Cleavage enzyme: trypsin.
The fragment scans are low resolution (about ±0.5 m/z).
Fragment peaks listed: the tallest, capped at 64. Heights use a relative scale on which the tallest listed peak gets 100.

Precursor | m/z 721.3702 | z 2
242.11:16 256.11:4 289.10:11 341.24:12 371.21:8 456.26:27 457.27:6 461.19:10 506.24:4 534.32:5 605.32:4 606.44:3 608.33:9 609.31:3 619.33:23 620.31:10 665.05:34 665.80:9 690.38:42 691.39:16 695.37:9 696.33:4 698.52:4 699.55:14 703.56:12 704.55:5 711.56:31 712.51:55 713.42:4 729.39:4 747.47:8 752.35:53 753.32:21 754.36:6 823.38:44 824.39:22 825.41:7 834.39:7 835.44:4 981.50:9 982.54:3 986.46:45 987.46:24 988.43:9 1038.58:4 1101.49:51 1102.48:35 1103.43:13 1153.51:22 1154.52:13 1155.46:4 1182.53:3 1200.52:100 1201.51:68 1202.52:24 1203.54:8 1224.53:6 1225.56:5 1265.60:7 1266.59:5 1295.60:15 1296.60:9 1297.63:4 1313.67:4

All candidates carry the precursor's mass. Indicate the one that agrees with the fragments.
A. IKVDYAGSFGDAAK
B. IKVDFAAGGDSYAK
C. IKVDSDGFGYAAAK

Choice A (IKVDYAGSFGDAAK). Matching b and y ions: 22 for A, 9 for B and 11 for C.

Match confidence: confident, 99%
Fragment ions: y12+ 1200.52; y12+ isotope 1201.51; precursor-H2O++ 712.51; y8+ 752.35; y11+ 1101.49; y10+ 986.46; y9+ 823.38; b6+ 690.38; y11+ isotope 1102.48; y13++ 665.05; b4+ 456.26; y10+ isotope 987.46; b5+ 619.33; b11+ 1153.51; y9+ isotope 824.39; y8+ isotope 753.32; b6+ isotope 691.39; b2+ 242.11; b13+ 1295.60; b11+ isotope 1154.52; b3+ 341.24; y3+ 289.10; b5+ isotope 620.31; y5+ 461.19; y7+ 695.37; b13+ isotope 1296.60; b9+ 981.50; y6+ 608.33; b7+ 747.47; b8+ 834.39; b4+ isotope 457.27; b12+ 1224.53; b12+ isotope 1225.56; y7+ isotope 696.33; b8+ isotope 835.44; b7-H2O+ 729.39; b10+ 1038.58; y6+ isotope 609.31; b9+ isotope 982.54; y12-H2O+ 1182.53